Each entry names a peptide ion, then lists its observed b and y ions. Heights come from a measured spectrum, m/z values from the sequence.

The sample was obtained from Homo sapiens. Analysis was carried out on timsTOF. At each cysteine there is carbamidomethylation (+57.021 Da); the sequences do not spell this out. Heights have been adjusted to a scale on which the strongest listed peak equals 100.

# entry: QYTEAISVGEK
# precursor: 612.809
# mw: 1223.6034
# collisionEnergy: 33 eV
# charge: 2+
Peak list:
333.177 : 23 (y(3)) / 432.245 : 65 (y(4)) / 519.277 : 59 (y(5)) / 632.361 : 100 (y(6)) / 703.398 : 65 (y(7)) / 793.373 : 26 (b(7)) / 832.441 : 73 (y(8)) / 933.489 : 33 (y(9)) / 1096.552 : 28 (y(10))

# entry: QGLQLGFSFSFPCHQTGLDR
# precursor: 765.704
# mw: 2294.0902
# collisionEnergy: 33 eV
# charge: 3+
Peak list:
299.171 : 36 (b(3)) / 427.230 : 33 (b(4)) / 540.314 : 53 (b(5)) / 542.254 : 76 (y(9)++) / 561.299 : 30 (y(5)) / 597.336 : 17 (b(6)) / 615.788 : 50 (y(10)++) / 659.304 : 28 (y(11)++) / 689.358 : 35 (y(6)) / 732.838 : 41 (y(12)++) /
776.354 : 34 (y(13)++) / 826.417 : 35 (y(7)) / 849.888 : 34 (y(14)++) / 878.399 : 100 (y(15)++) / 934.941 : 36 (y(16)++) / 986.447 : 32 (y(8)) / 998.970 : 38 (y(17)++) / 1055.512 : 43 (y(18)++) / 1065.536 : 14 (b(10)) / 1083.500 : 21 (y(9)) /
1084.023 : 36 (y(19)++) / 1317.600 : 23 (y(11))

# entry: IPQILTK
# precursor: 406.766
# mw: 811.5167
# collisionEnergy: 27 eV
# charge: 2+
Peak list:
248.160 : 22 (y(2)) / 339.203 : 23 (b(3)) / 361.245 : 16 (y(3)) / 452.287 : 39 (b(4)) / 474.329 : 83 (y(4)) / 602.387 : 58 (y(5)) / 666.419 : 11 (b(6)) / 699.440 : 100 (y(6))

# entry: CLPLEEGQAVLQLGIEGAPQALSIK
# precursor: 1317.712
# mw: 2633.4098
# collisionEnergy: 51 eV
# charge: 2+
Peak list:
347.229 : 55 (y(3)) / 371.175 : 81 (b(3)) / 613.301 : 40 (b(5)) / 742.344 : 73 (b(6)) / 756.461 : 66 (y(7)) / 884.520 : 58 (y(9)) / 998.461 : 43 (b(9)) / 1013.563 : 39 (y(10)) / 1097.530 : 27 (b(10)) / 1126.647 : 40 (y(11)) /
1183.668 : 33 (y(12)) / 1210.614 : 60 (b(11)) / 1338.672 : 37 (b(12)) / 1424.811 : 100 (y(14)) / 1537.895 : 24 (y(15))

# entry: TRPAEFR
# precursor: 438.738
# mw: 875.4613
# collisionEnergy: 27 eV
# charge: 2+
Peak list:
258.156 : 41 (b(2)) / 322.187 : 100 (y(2)) / 522.267 : 91 (y(4)) / 555.289 : 30 (b(5)) / 619.320 : 63 (y(5)) / 702.357 : 83 (b(6))